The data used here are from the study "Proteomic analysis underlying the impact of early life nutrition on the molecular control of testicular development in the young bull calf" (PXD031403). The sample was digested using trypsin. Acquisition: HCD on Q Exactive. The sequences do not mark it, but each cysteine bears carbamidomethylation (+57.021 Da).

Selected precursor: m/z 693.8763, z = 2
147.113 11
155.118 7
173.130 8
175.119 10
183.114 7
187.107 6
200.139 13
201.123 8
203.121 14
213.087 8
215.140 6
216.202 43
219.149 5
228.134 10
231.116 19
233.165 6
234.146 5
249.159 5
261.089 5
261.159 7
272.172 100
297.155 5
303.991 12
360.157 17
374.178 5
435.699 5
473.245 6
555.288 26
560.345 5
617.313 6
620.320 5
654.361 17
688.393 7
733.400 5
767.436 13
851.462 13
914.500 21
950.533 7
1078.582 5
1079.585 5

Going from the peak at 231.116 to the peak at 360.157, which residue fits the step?
A residue mass of 129.043, that of glutamate (E), matches the observed gap of 129.041.

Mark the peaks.
y1 (175.12), a2 (203.12), int(DP) (213.09), b2 (231.12), int(IF-CO) (233.17), int(ME) (261.09), int(IF) (261.16), y2 (272.17), b3 (360.16), int(MEI) (374.18), b4 (473.25), y5 (555.29), b5 (620.32), y6 (654.36), b6 (733.40), y7 (767.44), y8 (914.50)

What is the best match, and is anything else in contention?
1) VMEIFLVPADPR (99%)

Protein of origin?
Ubiquitin carboxyl-terminal hydrolase 4 (USP4, A6QR55), residues 488 to 499.